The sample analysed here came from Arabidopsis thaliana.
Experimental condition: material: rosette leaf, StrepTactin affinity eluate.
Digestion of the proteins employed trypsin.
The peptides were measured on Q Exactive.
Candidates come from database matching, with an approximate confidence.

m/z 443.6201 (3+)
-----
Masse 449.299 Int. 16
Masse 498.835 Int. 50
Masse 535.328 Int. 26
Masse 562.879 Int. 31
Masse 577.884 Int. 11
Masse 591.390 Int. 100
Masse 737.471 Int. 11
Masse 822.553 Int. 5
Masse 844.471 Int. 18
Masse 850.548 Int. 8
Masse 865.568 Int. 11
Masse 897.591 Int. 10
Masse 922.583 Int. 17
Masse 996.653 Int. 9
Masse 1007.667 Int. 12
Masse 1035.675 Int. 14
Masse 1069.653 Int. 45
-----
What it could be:
- FGKVTRPILGIK	0.90
Mods: none
Monoisotopic mass: 1327.8340 Da
Precursor mass error: +3.4 ppm
Matched intensity: 73%
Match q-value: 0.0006
Residues whose order the peaks leave open: T5-G10, I11-K12
Assigned peaks:
-----
Masse 449.299 Int. 16 "y8²⁺"
Masse 498.835 Int. 50 "y9²⁺"
Masse 535.328 Int. 26 "b10²⁺"
Masse 562.879 Int. 31 "y10²⁺"
Masse 577.884 Int. 11 "?"
Masse 591.390 Int. 100 "y11²⁺"
Masse 737.471 Int. 11 "?"
Masse 822.553 Int. 5 "?"
Masse 844.471 Int. 18 "?"
Masse 850.548 Int. 8 "?"
Masse 865.568 Int. 11 "?"
Masse 897.591 Int. 10 "y8"
Masse 922.583 Int. 17 "?"
Masse 996.653 Int. 9 "y9"
Masse 1007.667 Int. 12 "?"
Masse 1035.675 Int. 14 "?"
Masse 1069.653 Int. 45 "b10"
-----